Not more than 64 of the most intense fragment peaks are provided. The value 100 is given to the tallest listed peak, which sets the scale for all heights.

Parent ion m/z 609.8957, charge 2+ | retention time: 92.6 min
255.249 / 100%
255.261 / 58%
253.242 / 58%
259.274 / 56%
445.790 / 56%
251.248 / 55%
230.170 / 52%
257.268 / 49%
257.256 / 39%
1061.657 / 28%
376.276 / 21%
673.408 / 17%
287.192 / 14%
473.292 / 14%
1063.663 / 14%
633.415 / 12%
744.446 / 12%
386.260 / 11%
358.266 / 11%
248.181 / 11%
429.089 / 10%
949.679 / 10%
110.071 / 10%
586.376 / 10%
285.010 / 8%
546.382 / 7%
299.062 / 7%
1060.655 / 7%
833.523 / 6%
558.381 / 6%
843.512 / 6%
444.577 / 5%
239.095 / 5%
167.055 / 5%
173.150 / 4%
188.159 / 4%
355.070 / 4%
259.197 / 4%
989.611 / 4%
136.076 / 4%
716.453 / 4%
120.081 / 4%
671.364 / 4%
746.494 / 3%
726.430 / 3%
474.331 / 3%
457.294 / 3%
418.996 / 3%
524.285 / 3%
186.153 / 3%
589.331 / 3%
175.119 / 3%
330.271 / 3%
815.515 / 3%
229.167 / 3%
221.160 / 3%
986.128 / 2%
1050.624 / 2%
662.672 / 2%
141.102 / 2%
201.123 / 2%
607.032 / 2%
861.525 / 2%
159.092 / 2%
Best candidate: (tmt)-GVSLSAVK(tmt)
How sure: firm, 99%
Mods: a TMT 6/10/11-plex tag on the N-terminus and a TMT 6/10/11-plex tag on K8; Mass error: +1.6 ppm; Intensity explained: 25%; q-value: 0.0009; Protein: H15 domain-containing protein (A0A3Q2DNP9)
Assigned peaks:
230.170: intact tag
259.197: a1
287.192: b1
358.266: a2
376.276: y1
386.260: b2
473.292: b3
546.382: y3
558.381: a4
586.376: b4
633.415: y4
673.408: b5
716.453: a6
726.430: b6-H2O
744.446: b6
746.494: y5
815.515: y6-H2O
833.523: y6
843.512: b7

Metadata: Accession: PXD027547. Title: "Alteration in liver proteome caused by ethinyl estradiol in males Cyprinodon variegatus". This one is from Cyprinodon variegatus. Sample conditions: run type: fraction series; material: liver; sex: male; TMT mix: 5 ethinyl estradiol 100 ng/L pools and 5 solvent control (DMSO) pools; time: 7 days exposure. Proteins were digested with trypsin. Instrument of acquisition: LTQ Orbitrap Elite.